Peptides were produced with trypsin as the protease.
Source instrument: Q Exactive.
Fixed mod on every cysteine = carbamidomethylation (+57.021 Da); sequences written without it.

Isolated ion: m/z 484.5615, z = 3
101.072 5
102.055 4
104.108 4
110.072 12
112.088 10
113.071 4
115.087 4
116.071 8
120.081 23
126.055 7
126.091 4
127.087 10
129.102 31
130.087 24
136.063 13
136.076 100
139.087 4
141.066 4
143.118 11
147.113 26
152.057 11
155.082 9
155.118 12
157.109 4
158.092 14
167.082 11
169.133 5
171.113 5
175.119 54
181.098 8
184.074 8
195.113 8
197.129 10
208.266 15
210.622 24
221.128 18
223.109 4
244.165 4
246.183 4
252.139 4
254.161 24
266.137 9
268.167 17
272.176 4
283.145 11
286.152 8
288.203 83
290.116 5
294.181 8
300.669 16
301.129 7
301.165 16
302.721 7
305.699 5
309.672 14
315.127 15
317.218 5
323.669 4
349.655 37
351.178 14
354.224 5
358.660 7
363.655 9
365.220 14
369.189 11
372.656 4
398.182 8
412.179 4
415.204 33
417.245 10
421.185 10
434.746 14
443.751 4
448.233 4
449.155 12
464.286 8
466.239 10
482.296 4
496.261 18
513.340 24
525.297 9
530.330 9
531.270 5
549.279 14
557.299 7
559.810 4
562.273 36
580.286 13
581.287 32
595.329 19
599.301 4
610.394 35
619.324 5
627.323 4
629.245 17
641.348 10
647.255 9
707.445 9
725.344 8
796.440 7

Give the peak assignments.
| m/z | ion |
|---|---|
| 102.055 | a1 |
| 112.088 | R-NH3 immonium |
| 129.102 | y1-H2O |
| 130.087 | y1-NH3 |
| 147.113 | y1 |
| 246.183 | y2 |
| 286.152 | b2 |
| 305.699 | y6++ |
| 317.218 | y3 |
| 354.224 | y7++ |
| 369.189 | b3-H3PO4 |
| 372.656 | b6-H3PO4++ |
| 421.185 | b7-H3PO4++ |
| 449.155 | b3-H2O |
| 466.239 | b4-H3PO4 |
| 513.340 | y5 |
| 610.394 | y6 |
| 647.255 | b5-H3PO4 |
| 707.445 | y7 |

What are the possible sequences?
1. ERT[Phospho]PT[Phospho]PPPVAVK: high

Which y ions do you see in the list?
y1, y2, y3, y5, y6 and y7.

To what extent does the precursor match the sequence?
Theoretical m/z 484.5614; mass error +0.3 ppm.